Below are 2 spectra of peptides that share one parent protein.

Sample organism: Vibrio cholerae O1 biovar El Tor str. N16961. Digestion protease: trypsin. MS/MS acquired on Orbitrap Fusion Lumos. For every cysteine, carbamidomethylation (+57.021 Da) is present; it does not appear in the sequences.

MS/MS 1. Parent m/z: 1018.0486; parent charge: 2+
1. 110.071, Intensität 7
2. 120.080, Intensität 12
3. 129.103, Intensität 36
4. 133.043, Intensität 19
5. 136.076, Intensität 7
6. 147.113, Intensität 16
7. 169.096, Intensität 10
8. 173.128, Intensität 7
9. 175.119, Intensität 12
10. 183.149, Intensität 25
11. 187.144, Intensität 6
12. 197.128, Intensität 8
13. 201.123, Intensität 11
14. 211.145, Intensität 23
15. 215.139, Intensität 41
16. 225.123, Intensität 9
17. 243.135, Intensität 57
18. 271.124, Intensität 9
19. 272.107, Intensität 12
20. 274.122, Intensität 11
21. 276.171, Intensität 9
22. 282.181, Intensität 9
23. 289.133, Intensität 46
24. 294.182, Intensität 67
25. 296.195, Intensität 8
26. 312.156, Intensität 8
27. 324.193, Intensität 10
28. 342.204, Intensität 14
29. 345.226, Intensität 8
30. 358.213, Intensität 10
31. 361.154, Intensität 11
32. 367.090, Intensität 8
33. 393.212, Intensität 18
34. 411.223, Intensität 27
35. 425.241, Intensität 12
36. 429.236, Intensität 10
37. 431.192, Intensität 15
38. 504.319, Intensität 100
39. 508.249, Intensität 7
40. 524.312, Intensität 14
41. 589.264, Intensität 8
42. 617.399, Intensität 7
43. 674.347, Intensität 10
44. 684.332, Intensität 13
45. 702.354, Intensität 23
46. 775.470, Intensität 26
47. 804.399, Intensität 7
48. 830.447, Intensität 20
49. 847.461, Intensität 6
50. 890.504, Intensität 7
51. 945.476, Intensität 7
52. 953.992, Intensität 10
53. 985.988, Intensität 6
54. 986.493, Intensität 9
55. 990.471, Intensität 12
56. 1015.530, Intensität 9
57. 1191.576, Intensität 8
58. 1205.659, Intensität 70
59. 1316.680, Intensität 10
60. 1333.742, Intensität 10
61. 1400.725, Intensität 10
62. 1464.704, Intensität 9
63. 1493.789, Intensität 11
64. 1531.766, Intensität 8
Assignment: ELVSLCKPAFDTGLPIFK
Conf.: near certain, 99%
Annotated peaks:
y(1): 147.113
y(2): 294.182
y(4): 504.319
y(5): 617.399
y(7): 775.470
y(8): 890.504
y(11): 1205.659
y(12): 1333.742
y(13): 1493.789
y(15)++: 847.461
b(2): 243.135
b(3): 342.204
b(4): 429.236
b(6): 702.354
b(7): 830.447
y(1)-H2O: 129.103
y(2)-H2O: 276.171
b(2)-H2O: 225.123
b(3)-H2O: 324.193
b(4)-H2O: 411.223
b(5)-H2O: 524.312
b(6)-H2O: 684.332
a(2): 215.139
PA internal: 169.096
SL-CO internal: 173.128
LP-CO internal: 183.149
SL internal: 201.123
LP internal: 211.145
LC internal: 274.122
CK internal: 289.133
PIF internal: 358.213
SLC internal: 361.154
PAFD internal: 431.192
PAFDTG internal: 589.264
Imm-F: 120.080
Imm-C(cam): 133.043

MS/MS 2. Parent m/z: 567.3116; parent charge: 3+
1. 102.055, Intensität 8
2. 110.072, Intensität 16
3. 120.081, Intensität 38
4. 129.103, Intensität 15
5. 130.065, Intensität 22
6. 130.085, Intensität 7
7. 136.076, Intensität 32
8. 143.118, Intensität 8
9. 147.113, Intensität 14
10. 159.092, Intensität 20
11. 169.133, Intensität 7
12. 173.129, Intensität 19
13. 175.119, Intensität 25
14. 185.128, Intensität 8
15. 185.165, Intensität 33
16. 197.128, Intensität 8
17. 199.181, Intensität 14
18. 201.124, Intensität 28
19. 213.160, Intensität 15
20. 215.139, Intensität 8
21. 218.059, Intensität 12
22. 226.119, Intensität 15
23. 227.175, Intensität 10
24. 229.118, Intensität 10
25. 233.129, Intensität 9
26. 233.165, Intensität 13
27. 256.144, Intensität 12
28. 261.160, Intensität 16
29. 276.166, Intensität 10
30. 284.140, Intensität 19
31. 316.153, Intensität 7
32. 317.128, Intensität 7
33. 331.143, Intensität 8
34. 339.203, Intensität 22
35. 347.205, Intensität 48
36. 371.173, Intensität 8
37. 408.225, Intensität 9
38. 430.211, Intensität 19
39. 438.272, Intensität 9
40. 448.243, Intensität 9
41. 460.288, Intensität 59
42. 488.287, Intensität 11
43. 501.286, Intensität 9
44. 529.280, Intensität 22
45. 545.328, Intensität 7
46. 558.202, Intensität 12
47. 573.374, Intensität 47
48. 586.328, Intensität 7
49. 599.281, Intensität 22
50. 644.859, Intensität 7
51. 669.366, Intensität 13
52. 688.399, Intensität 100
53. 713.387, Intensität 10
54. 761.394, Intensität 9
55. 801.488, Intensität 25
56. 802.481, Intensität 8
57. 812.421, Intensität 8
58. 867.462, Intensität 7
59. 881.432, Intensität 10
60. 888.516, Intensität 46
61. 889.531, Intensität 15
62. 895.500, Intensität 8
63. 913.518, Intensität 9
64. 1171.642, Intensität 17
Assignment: VLGCVPWSIDLIATR
Conf.: near certain, 99%
Annotated peaks:
y(1): 175.119
y(2): 276.166
y(3): 347.205
y(4): 460.288
y(5): 573.374
y(6): 688.399
y(7): 801.488
y(8): 888.516
y(10): 1171.642
y(10)++: 586.328
b(2): 213.160
b(4): 430.211
b(5): 529.280
b(7): 812.421
b(8)-H2O: 881.432
a(2): 185.165
a(5): 501.286
VP-CO internal: 169.133
SI-CO internal: 173.129
IA internal: 185.128
VP internal: 197.128
LI-CO internal: 199.181
SI internal: 201.124
GC internal: 218.059
LI internal: 227.175
ID internal: 229.118
PW-CO internal: 256.144
PW internal: 284.140
SID internal: 316.153
GCV internal: 317.128
LGC internal: 331.143
PWS internal: 371.173
PWSID internal: 599.281
Imm-W: 159.092

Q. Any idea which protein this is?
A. Phosphate acetyltransferase (pta, Q9KT08).

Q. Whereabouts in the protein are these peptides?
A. VLGCVPWSIDLIATR (216-230), ELVSLCKPAFDTGLPIFK (313-330).

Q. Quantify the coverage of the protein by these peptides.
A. The sequence coverage is 33 of 714 residues, equal to 5%.